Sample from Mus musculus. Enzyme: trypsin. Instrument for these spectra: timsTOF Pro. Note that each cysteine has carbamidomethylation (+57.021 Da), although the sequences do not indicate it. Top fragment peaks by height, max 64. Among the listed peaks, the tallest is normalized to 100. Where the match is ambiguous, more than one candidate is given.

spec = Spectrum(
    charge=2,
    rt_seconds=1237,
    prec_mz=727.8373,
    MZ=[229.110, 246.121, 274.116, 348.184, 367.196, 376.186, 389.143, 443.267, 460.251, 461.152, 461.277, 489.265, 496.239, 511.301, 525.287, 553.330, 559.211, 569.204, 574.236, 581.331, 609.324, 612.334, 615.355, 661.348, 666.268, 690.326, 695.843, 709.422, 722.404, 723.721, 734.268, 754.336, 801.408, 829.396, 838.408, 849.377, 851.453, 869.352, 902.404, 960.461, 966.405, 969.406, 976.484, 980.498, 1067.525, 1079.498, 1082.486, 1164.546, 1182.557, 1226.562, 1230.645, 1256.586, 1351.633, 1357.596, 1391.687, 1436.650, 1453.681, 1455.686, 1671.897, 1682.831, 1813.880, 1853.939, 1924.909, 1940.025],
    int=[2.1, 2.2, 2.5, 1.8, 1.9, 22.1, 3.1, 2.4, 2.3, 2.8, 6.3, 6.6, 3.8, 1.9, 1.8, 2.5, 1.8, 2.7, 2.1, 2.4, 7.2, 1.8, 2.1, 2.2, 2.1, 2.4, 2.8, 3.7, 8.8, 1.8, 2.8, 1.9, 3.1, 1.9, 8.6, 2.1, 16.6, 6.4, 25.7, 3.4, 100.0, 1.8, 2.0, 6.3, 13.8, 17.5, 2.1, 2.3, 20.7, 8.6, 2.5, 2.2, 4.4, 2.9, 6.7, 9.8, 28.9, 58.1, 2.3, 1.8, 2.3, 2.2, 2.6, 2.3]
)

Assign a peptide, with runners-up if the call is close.
LDFLPDM[Oxidation]M[Oxidation]VEGR
Conf.: 99%

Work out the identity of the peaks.
b3+ = 376.19; y4+ = 460.25; a4+ = 461.28; b4+ = 489.27; y6-CH4SO+ = 690.33; parent-CH4SO++ = 695.84; y6+ = 754.34; y7+ = 869.35; y8-CH4SO+ = 902.40; y8+ = 966.41; y9+ = 1079.50; y10+ = 1226.56
Likely interfering peptide: SWDSEEILEGYK [z=2] - y3+ = 367.20; y4+ = 496.24; y5+ = 609.32; b6+ = 734.27; y7+ = 851.45; y8+ = 980.50; y9+ = 1067.53; y10+ = 1182.56